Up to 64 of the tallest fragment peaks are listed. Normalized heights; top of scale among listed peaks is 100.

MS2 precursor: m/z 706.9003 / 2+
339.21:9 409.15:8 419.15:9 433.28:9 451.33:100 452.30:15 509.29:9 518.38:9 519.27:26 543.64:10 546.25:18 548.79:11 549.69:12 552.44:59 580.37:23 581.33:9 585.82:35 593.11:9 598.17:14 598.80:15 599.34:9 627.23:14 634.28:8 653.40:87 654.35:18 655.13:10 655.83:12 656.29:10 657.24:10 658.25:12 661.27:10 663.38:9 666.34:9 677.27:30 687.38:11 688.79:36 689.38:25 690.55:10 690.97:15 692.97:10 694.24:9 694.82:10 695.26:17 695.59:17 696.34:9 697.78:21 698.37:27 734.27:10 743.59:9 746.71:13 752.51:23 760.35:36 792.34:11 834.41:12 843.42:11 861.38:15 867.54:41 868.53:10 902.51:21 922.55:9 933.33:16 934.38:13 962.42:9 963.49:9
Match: IEFGVDVTTK(tmtpro), probability 99%
Modified residues: a TMTpro tag on K10
Formula: C58[13C]7H106N12[15N]2O20
Calculated mass: 1411.7883 Da
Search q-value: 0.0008
From protein: Bifunctional phosphoribosylaminoimidazole carboxylase/phosphoribosylaminoimidazole succinocarboxamide synthetase (PAICS, P22234)
Position in protein: 192-201
Precursor neutral mass: 1411.786 Da
Explained peaks:
451.33: y1
552.44: y2
653.40: y3
752.51: y4
867.54: y5
585.82: y8²⁺
546.25: b5
661.27: b6
760.35: b7
861.38: b8
962.42: b9
433.28: y1-H2O
843.42: b8-H2O
452.30: y1+i
654.35: y3+i
868.53: y5+i

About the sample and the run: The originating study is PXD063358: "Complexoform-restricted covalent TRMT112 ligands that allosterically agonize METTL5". The specimen is from Homo sapiens. The sample: strain: Ramos; material: cells; extract: streptavidin enrichment of probe-labelled proteins (protein-directed ABPP); method: TMT multiplex, MS3, Orbitrap; multiplexed conditions: DMSO or competitors FWG-1A, FWG-1B, FWG-2A, FWG-2B (50 µM, 3 h) followed by alkyne probes FWG-3A, FWG-3B, FWG-4A, FWG-4B (10 µM, 1 h); fraction: 05. Digestion was done with trypsin. Fragmentation | CID. MS2 resolution: low (0.5 m/z tolerance).